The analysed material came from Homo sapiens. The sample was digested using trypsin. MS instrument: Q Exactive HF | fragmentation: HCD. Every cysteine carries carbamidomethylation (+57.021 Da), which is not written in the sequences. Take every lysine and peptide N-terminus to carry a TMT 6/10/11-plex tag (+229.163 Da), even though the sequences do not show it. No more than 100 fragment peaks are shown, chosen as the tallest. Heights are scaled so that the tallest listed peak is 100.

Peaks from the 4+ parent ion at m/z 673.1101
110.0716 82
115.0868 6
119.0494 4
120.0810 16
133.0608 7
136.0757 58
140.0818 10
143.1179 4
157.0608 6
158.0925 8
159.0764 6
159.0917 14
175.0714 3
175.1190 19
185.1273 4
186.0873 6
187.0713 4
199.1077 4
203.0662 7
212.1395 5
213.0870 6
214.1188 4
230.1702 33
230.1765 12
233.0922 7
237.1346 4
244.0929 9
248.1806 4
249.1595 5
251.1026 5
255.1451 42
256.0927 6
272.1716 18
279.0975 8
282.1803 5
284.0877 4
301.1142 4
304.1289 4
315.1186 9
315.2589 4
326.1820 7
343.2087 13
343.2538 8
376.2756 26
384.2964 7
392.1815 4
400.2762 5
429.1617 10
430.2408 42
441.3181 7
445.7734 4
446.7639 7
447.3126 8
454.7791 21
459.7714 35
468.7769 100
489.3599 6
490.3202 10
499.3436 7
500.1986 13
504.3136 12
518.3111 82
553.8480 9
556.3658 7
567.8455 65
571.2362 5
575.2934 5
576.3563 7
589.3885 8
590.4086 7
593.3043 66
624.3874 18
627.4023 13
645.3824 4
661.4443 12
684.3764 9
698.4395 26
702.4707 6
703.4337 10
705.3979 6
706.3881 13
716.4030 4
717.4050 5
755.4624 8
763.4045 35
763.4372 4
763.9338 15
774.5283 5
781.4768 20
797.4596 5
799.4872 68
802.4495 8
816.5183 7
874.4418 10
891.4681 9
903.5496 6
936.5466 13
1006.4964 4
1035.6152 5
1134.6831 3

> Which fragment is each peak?
y1 175.1190
y2 272.1716
y3 343.2087
y4 430.2408
y5 593.3043
y6 706.3881
y7 763.4045
y8 891.4681
y9 1006.4964
b1 343.2538
b2 400.2762
b3 499.3436
b4 556.3658
b5 627.4023
b6 698.4395
b7 799.4872
b8 936.5466
b8^2+ 468.7769
b9 1035.6152
b9^2+ 518.3111
b10 1134.6831
b10^2+ 567.8455
b11^2+ 624.3874
b13^2+ 763.4372
y1-17 158.0925
y2-17 255.1451
y3-17 326.1820
y5-18 575.2934
y8-17 874.4418
b7-18 781.4768
b8-18^2+ 459.7714
a1 315.2589
internal AS 159.0764
internal SD-28 175.0714
internal QG 186.0873
internal DA 187.0713
internal SD 203.0662
internal GVG 214.1188
internal YS-18 233.0922
internal HV 237.1346
internal DQ 244.0929
internal YS 251.1026
internal YD 279.0975
internal DQG 301.1142
internal IYD 392.1815
imm H 110.0716
imm Y 136.0757
cleaved tag 230.1702

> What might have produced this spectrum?
LGVGAATHVVIYDASDQGLYSAPR
Confidence: 99%

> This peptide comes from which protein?
3-mercaptopyruvate sulfurtransferase (MPST, P25325), residues 89 to 112.

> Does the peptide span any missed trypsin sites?
Count: 0.

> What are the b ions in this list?
b1, b2, b3, b4, b5, b6, b7, b8, b9, b10, b11 and b13.